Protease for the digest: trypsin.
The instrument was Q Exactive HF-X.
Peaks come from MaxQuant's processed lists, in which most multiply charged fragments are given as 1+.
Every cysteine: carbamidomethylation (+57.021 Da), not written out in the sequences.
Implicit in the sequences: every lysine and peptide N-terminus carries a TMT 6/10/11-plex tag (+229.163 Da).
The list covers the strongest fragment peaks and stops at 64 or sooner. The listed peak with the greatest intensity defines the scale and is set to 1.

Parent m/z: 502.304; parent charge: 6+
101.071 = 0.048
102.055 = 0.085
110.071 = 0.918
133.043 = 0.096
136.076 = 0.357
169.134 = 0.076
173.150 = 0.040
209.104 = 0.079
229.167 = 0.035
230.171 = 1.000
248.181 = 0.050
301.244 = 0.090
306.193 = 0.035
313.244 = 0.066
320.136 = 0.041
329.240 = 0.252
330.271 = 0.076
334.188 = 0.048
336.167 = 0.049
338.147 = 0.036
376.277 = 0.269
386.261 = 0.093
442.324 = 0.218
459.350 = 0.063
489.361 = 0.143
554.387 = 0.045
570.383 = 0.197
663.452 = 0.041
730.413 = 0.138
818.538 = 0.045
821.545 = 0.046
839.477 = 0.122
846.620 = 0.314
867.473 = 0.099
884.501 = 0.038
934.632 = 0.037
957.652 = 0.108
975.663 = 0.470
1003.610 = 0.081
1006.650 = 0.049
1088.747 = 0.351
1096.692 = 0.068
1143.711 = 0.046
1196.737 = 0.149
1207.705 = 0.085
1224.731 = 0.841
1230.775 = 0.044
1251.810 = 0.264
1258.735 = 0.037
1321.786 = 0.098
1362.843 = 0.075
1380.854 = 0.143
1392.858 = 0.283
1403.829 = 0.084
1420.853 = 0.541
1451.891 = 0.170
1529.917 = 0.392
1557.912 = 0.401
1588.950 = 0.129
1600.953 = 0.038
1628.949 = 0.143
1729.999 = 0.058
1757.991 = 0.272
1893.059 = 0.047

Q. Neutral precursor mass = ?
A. Subtract 1.00728 from the m/z and multiply the result by 6: 3007.780 Da.

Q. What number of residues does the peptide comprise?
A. 17 residues.

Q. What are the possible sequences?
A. VLQCHKPVHAEYLEKLK
Est. probability: 0.99
Alternative assignments: none

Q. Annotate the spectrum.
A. immonium Q 101.07 | immonium E 102.06 | immonium H 110.07 | immonium C(cam) 133.04 | immonium Y 136.08 | int HA 209.10 | tag ion 230.17 | a1+ 301.24 | int HAE-H2O 320.14 | b1+ 329.24 | int PVH 334.19 | int HAE 338.15 | y1+ 376.28 | b2+ 442.32 | y2+ 489.36 | int KPV 554.39 | b3+ 570.38 | b4+ 730.41 | a5+ 839.48 | y3+ 846.62 | b5+ 867.47 | y4-H2O+ 957.65 | y4+ 975.66 | prec+++ 1003.61 | y5+ 1088.75 | a6+ 1196.74 | b6-NH3+ 1207.71 | b6+ 1224.73 | y6+ 1251.81 | b7+ 1321.79 | y7-H2O+ 1362.84 | y7+ 1380.85 | a8+ 1392.86 | b8-NH3+ 1403.83 | b8+ 1420.85 | y8+ 1451.89 | a9+ 1529.92 | b9+ 1557.91 | y9+ 1588.95 | a10+ 1600.95 | b10+ 1628.95 | a11+ 1730.00 | b11+ 1757.99

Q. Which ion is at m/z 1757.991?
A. m/z 1757.991: b11+, the first 11 residues (VLQCHKPVHAE), charge 1+.

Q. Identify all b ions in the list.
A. b1, b2, b3, b4, b5, b6, b7, b8, b9, b10 and b11.

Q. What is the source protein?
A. Diphosphoinositol polyphosphate phosphohydrolase 2 (NUDT4, Q9NZJ9), residues 128 to 144 (shared; other genes: 3).